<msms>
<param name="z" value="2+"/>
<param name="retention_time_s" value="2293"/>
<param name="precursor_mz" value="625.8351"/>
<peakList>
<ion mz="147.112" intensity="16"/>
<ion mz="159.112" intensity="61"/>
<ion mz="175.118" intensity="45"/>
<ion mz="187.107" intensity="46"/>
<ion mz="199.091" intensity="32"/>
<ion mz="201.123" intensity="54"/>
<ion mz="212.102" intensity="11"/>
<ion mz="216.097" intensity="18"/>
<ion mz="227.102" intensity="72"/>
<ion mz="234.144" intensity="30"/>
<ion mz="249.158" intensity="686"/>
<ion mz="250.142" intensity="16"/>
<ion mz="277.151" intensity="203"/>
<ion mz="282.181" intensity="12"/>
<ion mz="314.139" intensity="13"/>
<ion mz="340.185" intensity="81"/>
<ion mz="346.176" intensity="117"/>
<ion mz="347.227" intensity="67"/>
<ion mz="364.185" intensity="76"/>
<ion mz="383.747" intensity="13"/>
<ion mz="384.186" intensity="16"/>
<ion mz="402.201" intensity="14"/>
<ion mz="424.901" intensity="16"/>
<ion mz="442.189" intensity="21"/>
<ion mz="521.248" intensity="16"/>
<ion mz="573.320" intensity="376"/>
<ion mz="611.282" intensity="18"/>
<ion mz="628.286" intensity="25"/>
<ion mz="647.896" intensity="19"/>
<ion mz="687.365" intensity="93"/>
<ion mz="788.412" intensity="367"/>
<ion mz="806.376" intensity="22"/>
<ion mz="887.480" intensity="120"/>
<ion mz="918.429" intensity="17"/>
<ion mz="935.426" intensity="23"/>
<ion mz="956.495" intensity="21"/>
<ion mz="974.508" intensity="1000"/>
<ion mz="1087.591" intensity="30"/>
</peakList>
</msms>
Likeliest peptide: YLSVTNPELSK
Certainty: 0.99
Molecular formula: C56H91N13O19; Monoisotopic mass: 1249.6554 Da; Mass error: +0.2 ppm; Share of listed intensity explained: 92%
Ions assigned: {"y1": 147.112, "internal-SV-CO": 159.112, "internal-SV": 187.107, "internal-LS": 201.123, "internal-NP": 212.102, "internal-TN": 216.097, "internal-PE": 227.102, "y2": 234.144, "a2": 249.158, "b2": 277.151, "internal-PEL": 340.185, "b3-H2O": 346.176, "y3": 347.227, "b3": 364.185, "internal-TNPE": 442.189, "y5": 573.320, "y6": 687.365, "y7": 788.412, "y8": 887.480, "y9-H2O": 956.495, "y9": 974.508, "y10": 1087.591}

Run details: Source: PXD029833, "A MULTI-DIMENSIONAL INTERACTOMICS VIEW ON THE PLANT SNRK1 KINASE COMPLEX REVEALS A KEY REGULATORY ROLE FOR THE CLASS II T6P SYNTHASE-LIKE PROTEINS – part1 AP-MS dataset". The specimen is from Arabidopsis thaliana. Protease used: trypsin.